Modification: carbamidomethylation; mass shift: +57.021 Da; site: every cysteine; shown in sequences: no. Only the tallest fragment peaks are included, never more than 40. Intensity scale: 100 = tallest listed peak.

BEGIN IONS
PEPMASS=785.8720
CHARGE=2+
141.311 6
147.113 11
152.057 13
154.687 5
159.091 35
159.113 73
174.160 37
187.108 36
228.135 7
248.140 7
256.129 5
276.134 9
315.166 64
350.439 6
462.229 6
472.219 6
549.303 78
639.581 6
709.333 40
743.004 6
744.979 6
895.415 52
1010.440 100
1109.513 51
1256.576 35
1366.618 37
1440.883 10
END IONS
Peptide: SVQFVDWCPTGFK
How sure: 99%
Elemental formula: C73H103N17O20S; Error: +0.5 ppm; Bonds covered: 8 of 12; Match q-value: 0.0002; Precursor neutral mass: 1569.729 Da; Residues whose order the peaks leave open: S1-V2, P9-F12
Labelled peaks: 147.113 y1+; 549.303 y5+; 709.333 y6+; 895.415 y7+; 1010.440 y8+; 1109.513 y9+; 1256.576 y10+; 187.108 b2+; 315.166 b3+; 1366.618 y11-H2O+; 159.113 a2+; 228.135 int. VQ; 248.140 int. QF-CO; 256.129 int. PTG; 276.134 int. QF; 159.091 immonium W

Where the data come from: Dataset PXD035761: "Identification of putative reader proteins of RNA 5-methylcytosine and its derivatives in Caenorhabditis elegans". Species: Caenorhabditis elegans. Sample details: material: whole worm lysate, RNA bait pulldown; time: gravid adult; medium: NGM plates with E. coli HB101. Proteolysis was carried out with trypsin. MS/MS acquired on Q Exactive. Peaks come from MaxQuant's processed lists, in which most multiply charged fragments are given as 1+.